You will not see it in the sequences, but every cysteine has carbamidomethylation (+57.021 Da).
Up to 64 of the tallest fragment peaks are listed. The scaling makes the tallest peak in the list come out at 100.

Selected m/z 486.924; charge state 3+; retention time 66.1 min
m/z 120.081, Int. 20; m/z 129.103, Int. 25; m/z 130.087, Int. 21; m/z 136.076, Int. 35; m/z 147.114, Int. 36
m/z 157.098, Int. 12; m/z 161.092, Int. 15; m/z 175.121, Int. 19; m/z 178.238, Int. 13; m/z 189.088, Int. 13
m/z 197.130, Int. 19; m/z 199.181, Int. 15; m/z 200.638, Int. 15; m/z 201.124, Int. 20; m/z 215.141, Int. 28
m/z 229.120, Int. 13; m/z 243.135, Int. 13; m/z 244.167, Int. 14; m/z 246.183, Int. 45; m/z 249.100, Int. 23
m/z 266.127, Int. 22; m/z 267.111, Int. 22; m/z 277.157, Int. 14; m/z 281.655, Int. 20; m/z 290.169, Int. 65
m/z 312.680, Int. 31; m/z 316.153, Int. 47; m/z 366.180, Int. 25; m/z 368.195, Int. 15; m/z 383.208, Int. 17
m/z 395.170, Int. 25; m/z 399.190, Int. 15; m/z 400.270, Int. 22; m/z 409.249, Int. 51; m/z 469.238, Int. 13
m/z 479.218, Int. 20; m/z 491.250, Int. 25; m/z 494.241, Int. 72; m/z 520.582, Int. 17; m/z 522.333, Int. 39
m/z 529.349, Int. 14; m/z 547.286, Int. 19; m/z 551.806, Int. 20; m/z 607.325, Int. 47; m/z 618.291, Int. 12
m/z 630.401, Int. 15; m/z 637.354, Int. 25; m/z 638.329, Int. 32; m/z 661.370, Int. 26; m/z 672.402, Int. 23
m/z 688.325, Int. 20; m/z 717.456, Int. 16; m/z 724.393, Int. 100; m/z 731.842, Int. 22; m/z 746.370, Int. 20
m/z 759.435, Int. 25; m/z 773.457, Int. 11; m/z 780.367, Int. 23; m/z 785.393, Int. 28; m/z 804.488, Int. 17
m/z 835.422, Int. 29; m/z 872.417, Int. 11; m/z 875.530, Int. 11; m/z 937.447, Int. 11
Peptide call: VEHQLQSDIYVK (confident, 99%)
Molecular formula: C65H103N17O21
Calculated mass: 1457.7514 Da
Explained intensity: 46%
Backbone bonds with an ion: 10 of 11
Taxon: Caenorhabditis elegans
Neutral mass: 1457.750 Da
Assignments: 724.393 y6+ | 494.241 b4+ | 409.249 y3+ | 316.153 internal SDI | 607.325 b5+ | 246.183 y2+ | 522.333 y4+ | 147.114 y1+ | 136.076 imm. Y | 835.422 y7-NH3+ | 395.170 internal EHQ | 129.103 y1-H2O+ | 637.354 y5+ | 366.180 b3+ | 491.250 internal DIYV | 130.087 y1-NH3+ | 479.218 internal SDIY | 201.124 a2+ | 368.195 b6++ | 229.120 b2+ | 937.447 b8+

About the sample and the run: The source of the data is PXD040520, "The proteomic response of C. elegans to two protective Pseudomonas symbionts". The specimen is from Caenorhabditis elegans. Conditions of this sample: material: whole body; genotype: wild type; treatment: Pseudomonas lurida MYb11; time: 12 h post L4 (young adult); medium: peptone-free medium plates. Protein digestion was performed with trypsin. Fragmentation by HCD; spectra measured on Orbitrap Fusion Lumos.